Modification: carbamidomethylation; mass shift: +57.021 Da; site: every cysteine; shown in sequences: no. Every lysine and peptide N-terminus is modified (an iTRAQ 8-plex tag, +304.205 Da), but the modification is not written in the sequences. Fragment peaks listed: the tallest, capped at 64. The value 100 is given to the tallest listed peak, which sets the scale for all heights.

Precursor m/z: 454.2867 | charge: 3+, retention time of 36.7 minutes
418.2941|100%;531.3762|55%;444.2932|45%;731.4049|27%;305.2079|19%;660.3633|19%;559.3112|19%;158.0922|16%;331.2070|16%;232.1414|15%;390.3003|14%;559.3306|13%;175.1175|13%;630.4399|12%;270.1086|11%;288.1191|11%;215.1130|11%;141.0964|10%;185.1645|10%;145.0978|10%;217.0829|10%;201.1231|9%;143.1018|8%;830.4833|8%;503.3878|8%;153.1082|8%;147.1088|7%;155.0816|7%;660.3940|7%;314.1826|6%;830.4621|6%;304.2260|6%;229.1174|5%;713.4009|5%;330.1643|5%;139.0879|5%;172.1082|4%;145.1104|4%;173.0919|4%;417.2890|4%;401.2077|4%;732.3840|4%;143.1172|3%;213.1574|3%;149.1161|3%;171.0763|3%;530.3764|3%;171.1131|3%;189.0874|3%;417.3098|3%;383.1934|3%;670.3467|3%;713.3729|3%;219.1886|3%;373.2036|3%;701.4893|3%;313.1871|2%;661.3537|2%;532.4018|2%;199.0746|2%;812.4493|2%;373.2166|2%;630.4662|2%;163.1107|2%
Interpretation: ILVATDLVGR (prob. 99%)
Modified residues: only the fixed ones
Formula: C54[13C]7H109N16[15N]O17
Precursor mass error: -0.7 ppm
Cleavages seen: 9 of 9
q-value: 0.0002
Order not fixed by the main ion series: none
Interpreted peaks: 143.1172 -> internal VA-CO, 145.0978 -> internal AT-CO, 155.0816 -> internal AT-H2O, 158.0922 -> y1-NH3, 171.1131 -> internal VA, 173.0919 -> internal AT, 175.1175 -> y1, 185.1645 -> internal LV-CO, 189.0874 -> internal TD-CO, 201.1231 -> internal DL-CO, 213.1574 -> internal LV, 215.1130 -> y2-NH3, 217.0829 -> internal TD, 229.1174 -> internal DL, 232.1414 -> y2, 270.1086 -> internal ATD-H2O, 288.1191 -> internal ATD, 305.2079 -> tag ion, 314.1826 -> y3-NH3, 330.1643 -> internal TDL, 331.2070 -> y3, 390.3003 -> a1, 418.2941 -> b1, 444.2932 -> y4, 503.3878 -> a2, 531.3762 -> b2, 559.3112 -> y5, 630.4399 -> b3, 660.3633 -> y6, 701.4893 -> b4, 713.4009 -> y7-H2O, 731.4049 -> y7, 812.4493 -> y8-H2O, 830.4833 -> y8

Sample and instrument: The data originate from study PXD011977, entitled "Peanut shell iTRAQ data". Material from Arachis hypogaea was analysed. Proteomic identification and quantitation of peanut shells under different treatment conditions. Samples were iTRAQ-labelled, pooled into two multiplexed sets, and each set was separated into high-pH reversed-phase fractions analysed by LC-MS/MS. The sample: run type: fraction series; material: shell; extract: high-pH reversed-phase peptide fraction; itraq channels: mixed treatment conditions. Digestion of the proteins employed trypsin. Instrument: TripleTOF 5600.